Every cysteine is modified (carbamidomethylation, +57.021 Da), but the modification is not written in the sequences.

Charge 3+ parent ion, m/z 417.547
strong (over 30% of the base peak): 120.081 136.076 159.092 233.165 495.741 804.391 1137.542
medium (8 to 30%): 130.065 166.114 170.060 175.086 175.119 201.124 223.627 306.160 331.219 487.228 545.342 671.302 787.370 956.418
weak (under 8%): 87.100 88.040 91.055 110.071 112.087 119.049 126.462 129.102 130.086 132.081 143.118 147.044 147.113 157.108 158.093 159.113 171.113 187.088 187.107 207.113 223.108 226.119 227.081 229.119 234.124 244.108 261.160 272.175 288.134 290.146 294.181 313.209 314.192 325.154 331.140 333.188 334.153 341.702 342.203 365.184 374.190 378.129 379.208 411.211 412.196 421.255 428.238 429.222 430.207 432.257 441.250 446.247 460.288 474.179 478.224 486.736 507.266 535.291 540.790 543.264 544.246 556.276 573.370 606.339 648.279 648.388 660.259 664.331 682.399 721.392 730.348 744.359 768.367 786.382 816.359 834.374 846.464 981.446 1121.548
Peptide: LFWGSVDDRR (almost certain, 99%)
Mods: none; Calculated monoisotopic mass: 1249.6204 Da; Intensity explained: 65%; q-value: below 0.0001; Protein's organism: Sordaria macrospora; Observed mass: 1249.619 Da
Annotated peaks:
- 88.040: immonium D
- 112.087: immonium R-NH3
- 120.081: immonium F
- 157.108: y1-H2O
- 158.093: y1-NH3
- 159.092: immonium W
- 159.113: internal SV-CO
- 166.114: y2++
- 175.119: y1
- 187.107: internal SV
- 223.627: y3++
- 233.165: a2
- 244.108: internal WG
- 261.160: b2
- 306.160: internal FW-CO
- 313.209: y2-H2O
- 314.192: y2-NH3
- 331.140: internal WGS
- 331.219: y2
- 334.153: internal FW
- 365.184: y6-H2O++
- 374.190: y6++
- 428.238: y3-H2O
- 430.207: internal WGSV
- 446.247: y3
- 486.736: y8-H2O++
- 487.228: y8-NH3++
- 495.741: y8++
- 543.264: y4-H2O
- 544.246: y4-NH3
- 730.348: y6-NH3
- 786.382: y7-H2O
- 787.370: b7-H2O
- 804.391: y7
- 1137.542: y9
Probably co-isolated: VASFYHLVSAR, charge 3, m/z 417.23; its peaks: b2 171.113, y3 333.188, y4 432.257, y5 545.342, y6 682.399

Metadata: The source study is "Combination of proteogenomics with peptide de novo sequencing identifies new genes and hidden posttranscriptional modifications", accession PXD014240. This one is from Sordaria macrospora. Sample details: strain: R19027 (wild type); genotype: wild type; genome: PRJNA391581; material: mycelium; time: 7 days; medium: BMM liquid medium; method: trypsin digestion, pH 8. Proteolysis: trypsin.